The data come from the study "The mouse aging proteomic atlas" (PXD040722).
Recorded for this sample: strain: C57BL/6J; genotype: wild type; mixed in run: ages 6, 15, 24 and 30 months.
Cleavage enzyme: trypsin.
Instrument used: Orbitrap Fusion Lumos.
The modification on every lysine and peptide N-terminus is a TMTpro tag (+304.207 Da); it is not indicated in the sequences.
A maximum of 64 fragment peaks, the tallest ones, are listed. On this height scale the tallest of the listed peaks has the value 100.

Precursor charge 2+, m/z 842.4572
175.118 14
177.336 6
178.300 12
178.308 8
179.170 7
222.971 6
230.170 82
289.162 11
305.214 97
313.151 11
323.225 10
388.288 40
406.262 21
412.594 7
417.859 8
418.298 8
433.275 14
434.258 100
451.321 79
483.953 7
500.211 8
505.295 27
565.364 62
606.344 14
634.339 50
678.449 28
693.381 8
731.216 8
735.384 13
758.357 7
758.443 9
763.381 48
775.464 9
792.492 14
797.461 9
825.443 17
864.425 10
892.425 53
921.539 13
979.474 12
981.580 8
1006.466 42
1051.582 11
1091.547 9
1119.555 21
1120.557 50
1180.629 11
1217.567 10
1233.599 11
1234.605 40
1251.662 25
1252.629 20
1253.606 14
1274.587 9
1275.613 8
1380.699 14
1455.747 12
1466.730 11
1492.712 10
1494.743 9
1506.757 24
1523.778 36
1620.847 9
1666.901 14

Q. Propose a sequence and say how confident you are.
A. EAEEENLNK
Probability correct: 0.99

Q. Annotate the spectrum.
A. 305.214 intact tag, 406.262 a1, 434.258 b1, 451.321 y1, 505.295 b2, 565.364 y2, 606.344 a3, 634.339 b3, 678.449 y3, 735.384 a4, 763.381 b4, 775.464 y4-NH3, 792.492 y4, 864.425 a5, 892.425 b5, 921.539 y5, 1006.466 b6, 1119.555 b7, 1233.599 b8

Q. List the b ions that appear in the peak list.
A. b1, b2, b3, b4, b5, b6, b7 and b8.

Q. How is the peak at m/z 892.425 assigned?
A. mz=892.425; ion=b5; description=the first 5 residues (EAEEE), charge 1+